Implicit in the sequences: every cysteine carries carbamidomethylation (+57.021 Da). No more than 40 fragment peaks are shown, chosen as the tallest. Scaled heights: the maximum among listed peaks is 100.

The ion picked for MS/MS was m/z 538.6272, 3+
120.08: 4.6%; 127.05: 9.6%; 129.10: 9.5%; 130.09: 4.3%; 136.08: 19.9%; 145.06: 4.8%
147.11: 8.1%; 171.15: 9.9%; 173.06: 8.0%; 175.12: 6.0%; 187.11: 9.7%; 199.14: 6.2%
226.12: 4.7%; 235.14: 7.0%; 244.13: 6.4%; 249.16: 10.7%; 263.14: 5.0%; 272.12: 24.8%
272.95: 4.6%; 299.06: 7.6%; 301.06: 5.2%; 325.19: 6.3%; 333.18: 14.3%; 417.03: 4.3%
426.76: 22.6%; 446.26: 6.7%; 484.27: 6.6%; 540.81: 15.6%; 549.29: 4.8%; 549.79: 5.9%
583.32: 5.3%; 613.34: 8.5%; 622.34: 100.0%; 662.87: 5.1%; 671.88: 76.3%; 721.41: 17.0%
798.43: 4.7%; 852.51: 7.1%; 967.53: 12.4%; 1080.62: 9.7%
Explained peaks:
ion	m/z
y1-H2O	129.10
y1-NH3	130.09
immonium Y	136.08
a2	145.06
y1	147.11
VV-CO internal	171.15
b2	173.06
VV internal	199.14
VY-CO internal	235.14
a3	244.13
VY internal	263.14
b3	272.12
y3	333.18
y7 2+	426.76
y4	446.26
y8 2+	484.27
y9 2+	540.81
y5	583.32
y10-H2O 2+	613.34
y10 2+	622.34
y11-H2O 2+	662.87
y11 2+	671.88
y12 2+	721.41
y7	852.51
y8	967.53
y9	1080.62
Top hit: GDVVYLDLRHLGEK (confident)
Precursor mass error: +1.5 ppm
Cleavages seen: 10 of 13
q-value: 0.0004
Protein's organism: Escherichia coli

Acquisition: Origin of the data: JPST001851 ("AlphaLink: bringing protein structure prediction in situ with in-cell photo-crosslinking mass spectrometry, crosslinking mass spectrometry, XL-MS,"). The specimen is from Escherichia coli. Photo-leucine labelled E. coli UV-crosslinked in cells; membrane enrichment, SDS-PAGE in-gel trypsin digestion, SCX then SEC fractionation; C18 nanoLC on Orbitrap Fusion Lumos, DDA, decision-tree HCD, Orbitrap MS2. Experimental condition: run type: fraction series; strain: K12; material: cells; treatment: photo-leucine labelling and in-cell UV crosslinking; dose: 0.75 mM photo-leucine; time: 22 h growth; medium: M9 minimal medium with 0.2% glucose; extract: membrane fraction, crosslinked peptides enriched by SCX and SEC; fraction: SCX20_SEC10. Protease: trypsin. The data come from Orbitrap Fusion Lumos.